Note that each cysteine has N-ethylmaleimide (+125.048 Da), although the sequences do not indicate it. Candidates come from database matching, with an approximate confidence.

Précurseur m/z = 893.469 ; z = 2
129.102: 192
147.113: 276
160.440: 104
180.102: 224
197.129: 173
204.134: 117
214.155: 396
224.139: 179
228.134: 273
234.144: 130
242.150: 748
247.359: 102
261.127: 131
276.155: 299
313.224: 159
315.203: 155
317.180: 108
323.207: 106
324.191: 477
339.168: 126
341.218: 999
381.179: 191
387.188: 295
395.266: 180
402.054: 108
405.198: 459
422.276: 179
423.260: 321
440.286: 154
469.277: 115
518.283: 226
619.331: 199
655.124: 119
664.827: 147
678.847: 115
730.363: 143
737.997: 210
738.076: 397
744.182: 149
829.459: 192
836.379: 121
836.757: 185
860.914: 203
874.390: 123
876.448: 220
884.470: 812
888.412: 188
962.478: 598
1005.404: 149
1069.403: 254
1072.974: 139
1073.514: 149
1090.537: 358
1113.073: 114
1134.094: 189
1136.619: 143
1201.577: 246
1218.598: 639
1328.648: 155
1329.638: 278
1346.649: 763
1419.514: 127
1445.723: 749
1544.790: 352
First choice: QLVVQQQSQQTIEEK
Est. probability: 0.99
Mods: none; Calculated monoisotopic mass: 1784.9268 Da; Cleavages seen: 11 of 14; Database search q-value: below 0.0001; Source protein: Nucleosome-remodeling factor subunit NURF301 (E(bx), Q9W0T1); Protein positions: 1896-1910; Organism: Drosophila melanogaster; Measured neutral mass: 1784.923 Da
Marked peaks:
129.102 → y1-H2O
147.113 → y1
214.155 → a2
224.139 → b2-H2O
228.134 → int(VQ)
242.150 → b2
276.155 → y2
313.224 → a3
323.207 → b3-H2O
324.191 → b3-NH3
341.218 → b3
387.188 → y3-H2O
405.198 → y3
422.276 → b4-H2O
423.260 → b4-NH3
440.286 → b4
518.283 → y4
619.331 → y5
664.827 → y11-H2O^2
730.363 → y6-NH3
884.470 → precursor-H2O^2
962.478 → y8
1073.514 → y9-NH3
1090.537 → y9
1201.577 → y10-NH3
1218.598 → y10
1328.648 → y11-H2O
1329.638 → y11-NH3
1346.649 → y11
1445.723 → y12
1544.790 → y13

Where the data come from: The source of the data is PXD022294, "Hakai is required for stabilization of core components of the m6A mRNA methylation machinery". Source species: Drosophila melanogaster. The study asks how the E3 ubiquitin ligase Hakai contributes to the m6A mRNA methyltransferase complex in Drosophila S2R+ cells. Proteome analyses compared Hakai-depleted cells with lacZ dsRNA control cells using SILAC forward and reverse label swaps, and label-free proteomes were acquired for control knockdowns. The sample: strain: S2R+; material: cells; genotype: control knockdown (lacZ dsRNA). Digestion: trypsin. Instrument: Q Exactive Plus, HCD.